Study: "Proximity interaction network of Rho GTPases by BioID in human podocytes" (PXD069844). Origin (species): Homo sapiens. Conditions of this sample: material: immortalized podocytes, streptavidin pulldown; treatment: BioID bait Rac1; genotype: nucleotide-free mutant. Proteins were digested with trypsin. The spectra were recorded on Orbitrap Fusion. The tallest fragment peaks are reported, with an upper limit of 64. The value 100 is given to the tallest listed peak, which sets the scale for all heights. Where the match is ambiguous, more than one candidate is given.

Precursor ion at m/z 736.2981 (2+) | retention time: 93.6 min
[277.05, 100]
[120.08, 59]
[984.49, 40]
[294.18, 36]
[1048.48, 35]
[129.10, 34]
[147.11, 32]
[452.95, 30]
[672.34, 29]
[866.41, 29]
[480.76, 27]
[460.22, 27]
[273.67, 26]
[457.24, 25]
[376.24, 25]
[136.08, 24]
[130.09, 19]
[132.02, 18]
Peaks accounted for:
m/z 147.11: y(1) +K
m/z 294.18: y(2) +F
m/z 457.24: y(3) +Y
m/z 672.34: y(5) +SQ
m/z 1048.48: y(8) +TQM(ox)
m/z 277.05: b(2) +C(cm)D
m/z 129.10: y(1)-18
m/z 130.09: y(1)-17
m/z 120.08: immonium F
m/z 136.08: immonium Y
Best hit: C(cm)DFTQM(ox)SQYFK (99%)
Modified residues: carboxymethylation on C1 and oxidation on M6
Elemental formula: C64H90N14O22S2
Calculated monoisotopic mass: 1470.5796 Da
Mass error: +1.4 ppm
Intensity explained: 64%
Bonds covered: 6 of 10
Source protein: DNA topoisomerase 1 (TOP1, P11387)
Protein positions: 300-310
Protein's organism: Homo sapiens
Residues whose order the peaks leave open: C1-D2, T4-M6, S7-Q8